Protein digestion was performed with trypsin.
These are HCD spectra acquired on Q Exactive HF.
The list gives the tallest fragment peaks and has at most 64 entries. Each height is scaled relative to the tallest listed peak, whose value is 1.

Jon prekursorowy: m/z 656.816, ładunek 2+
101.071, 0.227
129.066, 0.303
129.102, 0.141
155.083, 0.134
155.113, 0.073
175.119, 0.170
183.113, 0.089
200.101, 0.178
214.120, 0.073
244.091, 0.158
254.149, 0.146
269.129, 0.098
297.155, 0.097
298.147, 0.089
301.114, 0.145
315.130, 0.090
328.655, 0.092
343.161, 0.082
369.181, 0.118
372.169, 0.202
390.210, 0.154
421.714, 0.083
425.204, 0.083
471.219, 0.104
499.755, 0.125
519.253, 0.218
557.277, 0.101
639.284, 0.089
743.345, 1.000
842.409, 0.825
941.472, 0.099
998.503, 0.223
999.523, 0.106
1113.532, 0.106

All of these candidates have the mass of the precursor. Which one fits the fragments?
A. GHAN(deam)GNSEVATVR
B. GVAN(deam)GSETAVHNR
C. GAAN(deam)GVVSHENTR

Which one? C, GAAN(deam)GVVSHENTR. Matched ions (b and y): 1 for A, 2 for B and 14 for C.

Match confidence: almost certain
Annotated peaks: 101.071 a2, 129.066 b2, 175.119 y1, 200.101 b3, 244.091 internal EN, 315.130 b4, 343.161 internal AN(deam)GV, 390.210 y3, 421.714 y7(2+), 471.219 b6, 499.755 y9(2+), 519.253 y4, 639.284 y5-NH3, 743.345 y6, 842.409 y7, 941.472 y8, 998.503 y9, 1113.532 y10